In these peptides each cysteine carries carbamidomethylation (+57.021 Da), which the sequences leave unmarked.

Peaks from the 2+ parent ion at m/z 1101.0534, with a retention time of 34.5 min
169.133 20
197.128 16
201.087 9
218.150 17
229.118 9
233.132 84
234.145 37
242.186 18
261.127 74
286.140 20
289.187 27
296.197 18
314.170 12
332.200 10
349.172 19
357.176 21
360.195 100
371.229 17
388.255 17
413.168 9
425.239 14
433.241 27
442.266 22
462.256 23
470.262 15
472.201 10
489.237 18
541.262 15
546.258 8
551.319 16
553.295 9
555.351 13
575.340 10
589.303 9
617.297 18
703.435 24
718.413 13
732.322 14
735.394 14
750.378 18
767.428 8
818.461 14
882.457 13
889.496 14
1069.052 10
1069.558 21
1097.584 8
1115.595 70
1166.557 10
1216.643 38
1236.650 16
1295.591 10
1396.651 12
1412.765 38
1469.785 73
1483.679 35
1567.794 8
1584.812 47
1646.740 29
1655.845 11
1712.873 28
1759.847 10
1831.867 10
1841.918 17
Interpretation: LKEALYSTEDEELEYVAAK
P(correct): 99%
Formula: C98H153N21O36 | Theoretical neutral mass: 2200.0787 Da | Share of listed intensity explained: 19% | Backbone bonds with an ion: 12 of 18 | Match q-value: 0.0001 | Protein: Putative competence-damage inducible protein (cinA, A3DEA5) | Taxon: Acetivibrio thermocellus | Order taken from the database: L1-K2, D10-E14, A18-K19
What each peak is:
169.133 20 ?
197.128 16 ?
201.087 9 ?
218.150 17 y2
229.118 9 ?
233.132 84 ?
234.145 37 ?
242.186 18 b2
261.127 74 ?
286.140 20 ?
289.187 27 y3
296.197 18 ?
314.170 12 ?
332.200 10 ?
349.172 19 ?
357.176 21 ?
360.195 100 ?
371.229 17 b3
388.255 17 y4
413.168 9 ?
425.239 14 b4-NH3
433.241 27 ?
442.266 22 b4
462.256 23 ?
470.262 15 ?
472.201 10 ?
489.237 18 ?
541.262 15 ?
546.258 8 ?
551.319 16 y5
553.295 9 ?
555.351 13 b5
575.340 10 ?
589.303 9 ?
617.297 18 ?
703.435 24 ?
718.413 13 b6
732.322 14 ?
735.394 14 ?
750.378 18 ?
767.428 8 ?
818.461 14 ?
882.457 13 ?
889.496 14 ?
1069.052 10 ?
1069.558 21 ?
1097.584 8 ?
1115.595 70 ?
1166.557 10 y10
1216.643 38 ?
1236.650 16 ?
1295.591 10 y11
1396.651 12 y12
1412.765 38 ?
1469.785 73 ?
1483.679 35 y13
1567.794 8 ?
1584.812 47 ?
1646.740 29 y14
1655.845 11 ?
1712.873 28 ?
1759.847 10 ?
1831.867 10 ?
1841.918 17 ?

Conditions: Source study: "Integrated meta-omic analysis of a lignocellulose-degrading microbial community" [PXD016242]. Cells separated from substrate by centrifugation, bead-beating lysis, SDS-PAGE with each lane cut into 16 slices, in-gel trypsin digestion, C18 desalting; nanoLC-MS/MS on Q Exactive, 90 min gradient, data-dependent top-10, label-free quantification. Recorded for this sample: organism: SEM1b microbial consortium (Ruminiclostridium thermocellum, Coprothermobacter proteolyticus, Methanothermobacter thermautotrophicus and others); material: cells from culture; medium: spruce cellulose medium; time: 23 h. Peptides were generated by digestion with trypsin. Mass spectrometer: Q Exactive. Fragmentation method: HCD.